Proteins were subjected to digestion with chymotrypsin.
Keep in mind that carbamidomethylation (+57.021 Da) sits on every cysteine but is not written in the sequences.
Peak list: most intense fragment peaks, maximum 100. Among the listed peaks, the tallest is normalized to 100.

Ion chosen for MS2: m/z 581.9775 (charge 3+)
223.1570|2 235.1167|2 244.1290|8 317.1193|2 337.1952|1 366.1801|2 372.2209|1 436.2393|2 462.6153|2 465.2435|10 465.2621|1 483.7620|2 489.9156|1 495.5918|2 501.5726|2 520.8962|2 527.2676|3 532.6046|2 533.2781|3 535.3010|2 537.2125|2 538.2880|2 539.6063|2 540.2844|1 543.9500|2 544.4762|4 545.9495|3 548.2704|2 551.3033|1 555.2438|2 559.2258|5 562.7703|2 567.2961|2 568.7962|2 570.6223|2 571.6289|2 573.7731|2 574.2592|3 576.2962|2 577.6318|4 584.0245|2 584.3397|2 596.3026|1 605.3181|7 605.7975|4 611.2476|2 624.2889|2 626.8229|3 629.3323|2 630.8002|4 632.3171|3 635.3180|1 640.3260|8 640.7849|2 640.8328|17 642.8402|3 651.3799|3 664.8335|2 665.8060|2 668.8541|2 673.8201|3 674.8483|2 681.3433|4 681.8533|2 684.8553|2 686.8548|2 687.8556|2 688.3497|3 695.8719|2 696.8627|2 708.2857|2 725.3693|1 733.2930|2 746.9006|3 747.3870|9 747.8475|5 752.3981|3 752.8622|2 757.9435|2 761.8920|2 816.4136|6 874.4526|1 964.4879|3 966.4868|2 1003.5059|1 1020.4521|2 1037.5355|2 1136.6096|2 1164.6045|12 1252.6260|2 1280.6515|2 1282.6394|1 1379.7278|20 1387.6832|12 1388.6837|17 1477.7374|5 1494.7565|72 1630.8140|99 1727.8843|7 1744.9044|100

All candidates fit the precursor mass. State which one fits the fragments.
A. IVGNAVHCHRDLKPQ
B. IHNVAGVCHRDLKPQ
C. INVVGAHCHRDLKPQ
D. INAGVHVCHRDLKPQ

(B)
Matched b and y ions by option: 5 for A, 11 for B, 5 for C and 5 for D.

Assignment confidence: confident
Matched peaks: 223.1570 (a2+), 244.1290 (y2+), 337.1952 (a3+), 372.2209 (y3+), 527.2676 (y8++), 535.3010 (b5+), 576.2962 (prec-NH3+++), 596.3026 (y10-H2O++), 605.3181 (y10++), 632.3171 (y11-NH3++), 640.8328 (y11++), 681.8533 (y12-NH3++), 686.8548 (b12++), 747.3870 (y13++), 1280.6515 (y11+), 1379.7278 (y12+), 1630.8140 (y14+)